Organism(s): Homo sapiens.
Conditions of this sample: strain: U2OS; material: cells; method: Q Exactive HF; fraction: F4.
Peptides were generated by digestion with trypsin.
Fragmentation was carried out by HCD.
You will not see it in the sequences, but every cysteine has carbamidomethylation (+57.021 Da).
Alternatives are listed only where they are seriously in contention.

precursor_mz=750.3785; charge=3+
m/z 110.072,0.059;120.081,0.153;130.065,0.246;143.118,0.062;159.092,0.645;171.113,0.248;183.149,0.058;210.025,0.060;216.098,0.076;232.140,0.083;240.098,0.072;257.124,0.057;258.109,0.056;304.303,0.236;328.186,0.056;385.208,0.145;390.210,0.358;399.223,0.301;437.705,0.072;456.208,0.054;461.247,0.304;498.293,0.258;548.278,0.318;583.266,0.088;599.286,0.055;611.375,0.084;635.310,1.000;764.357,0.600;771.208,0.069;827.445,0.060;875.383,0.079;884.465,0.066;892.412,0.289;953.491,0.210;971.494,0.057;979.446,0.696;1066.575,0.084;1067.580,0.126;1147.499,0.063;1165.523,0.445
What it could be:
1. VALDVLSEGSIWSQESSAGTGR	99%
Molecular formula: C95H153N27O36; Theoretical neutral mass: 2248.0972 Da; Bonds covered: 15 of 21; Protein: PWWP domain-containing DNA repair factor 3A (PWWP3A, Q2TAK8); Protein positions: 93-114
Interpreted peaks: 143.118 is a2 | 159.092 is Imm-W | 171.113 is b2 | 216.098 is int. SQ | 232.140 is y2 | 240.098 is int. QE-H2O | 258.109 is int. QE | 328.186 is int. LDV | 390.210 is y4 | 399.223 is b4 | 437.705 is y9-H2O 2+ | 461.247 is y5 | 498.293 is b5 | 548.278 is y6 | 583.266 is y11 2+ | 611.375 is b6 | 635.310 is y7 | 764.357 is y8 | 827.445 is b8 | 875.383 is y9-NH3 | 884.465 is b9 | 892.412 is y9 | 953.491 is b10-H2O | 979.446 is y10 | 1066.575 is b11-H2O | 1165.523 is y11